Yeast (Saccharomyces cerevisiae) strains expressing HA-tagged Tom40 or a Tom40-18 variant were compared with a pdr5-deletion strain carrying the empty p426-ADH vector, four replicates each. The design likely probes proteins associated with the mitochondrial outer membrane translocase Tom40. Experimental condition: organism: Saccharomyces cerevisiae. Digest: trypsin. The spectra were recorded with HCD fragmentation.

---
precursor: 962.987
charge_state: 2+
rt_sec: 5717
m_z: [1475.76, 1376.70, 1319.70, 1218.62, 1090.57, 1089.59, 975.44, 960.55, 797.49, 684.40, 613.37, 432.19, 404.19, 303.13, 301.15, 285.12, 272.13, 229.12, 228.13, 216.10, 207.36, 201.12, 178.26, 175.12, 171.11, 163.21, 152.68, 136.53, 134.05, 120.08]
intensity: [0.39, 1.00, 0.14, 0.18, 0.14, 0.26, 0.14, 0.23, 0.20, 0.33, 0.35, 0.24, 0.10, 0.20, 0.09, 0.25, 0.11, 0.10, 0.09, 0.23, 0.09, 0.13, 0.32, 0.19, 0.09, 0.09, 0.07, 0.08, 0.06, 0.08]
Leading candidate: TNSFVGTEEYLAPEVIR
Confidence: highly likely
Modifications: none
Chemical formula: C86H133N21O29
Monoisotopic mass: 1923.9578 Da
Bond coverage: 11 of 16
Order taken from the database: T1-N2, F4-V5, P13-I16
Peaks accounted for:
m/z 120.08: Imm-F
m/z 175.12: y1
m/z 201.12: EV-CO internal
m/z 216.10: b2
m/z 229.12: EV internal
m/z 285.12: b3-H2O
m/z 303.13: b3
m/z 432.19: b4-H2O
m/z 613.37: y5
m/z 684.40: y6
m/z 797.49: y7
m/z 960.55: y8
m/z 1089.59: y9
m/z 1218.62: y10
m/z 1319.70: y11
m/z 1376.70: y12